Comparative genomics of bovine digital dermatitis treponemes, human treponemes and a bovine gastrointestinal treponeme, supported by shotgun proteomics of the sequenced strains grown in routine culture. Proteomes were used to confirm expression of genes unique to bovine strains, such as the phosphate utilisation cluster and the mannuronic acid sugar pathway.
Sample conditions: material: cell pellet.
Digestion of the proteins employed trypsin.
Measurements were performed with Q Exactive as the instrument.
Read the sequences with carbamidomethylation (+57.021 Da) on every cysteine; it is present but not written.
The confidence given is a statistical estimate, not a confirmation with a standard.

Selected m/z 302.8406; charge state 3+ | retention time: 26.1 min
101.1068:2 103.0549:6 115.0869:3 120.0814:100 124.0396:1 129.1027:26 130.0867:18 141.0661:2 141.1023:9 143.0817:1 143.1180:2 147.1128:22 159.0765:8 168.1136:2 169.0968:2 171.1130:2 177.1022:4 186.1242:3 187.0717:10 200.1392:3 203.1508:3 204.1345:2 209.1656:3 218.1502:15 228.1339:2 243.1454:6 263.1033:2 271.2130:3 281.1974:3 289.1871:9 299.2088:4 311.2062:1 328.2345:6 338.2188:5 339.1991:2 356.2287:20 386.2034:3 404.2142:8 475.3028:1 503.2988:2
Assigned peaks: 101.11 is a1, 115.09 is AA-CO internal, 120.08 is imm. F, 129.10 is y1-H2O, 130.09 is y1-NH3, 141.10 is b3-H2O++, 143.08 is AA internal, 143.12 is GI-CO internal, 147.11 is y1, 159.08 is DA-CO internal, 168.11 is b2-H2O, 169.10 is b2-NH3, 171.11 is GI internal, 186.12 is b2, 187.07 is DA internal, 200.14 is y2-H2O, 218.15 is y2, 228.13 is GIG internal, 243.15 is b5-H2O++, 263.10 is FD internal, 271.21 is a3, 281.20 is b3-H2O, 289.19 is y3, 299.21 is b3, 328.23 is a4, 338.22 is b4-H2O, 339.20 is b4-NH3, 356.23 is b4, 386.20 is y4-H2O, 404.21 is y4, 475.30 is a5, 503.30 is b5
Top candidate: KGIGFDAAK
Match confidence: 99%
Formula: C41H67N11O12
Monoisotopic mass: 905.4971 Da
Precursor mass error: +3.2 ppm
Intensity explained: 93%
Precursor neutral mass: 905.500 Da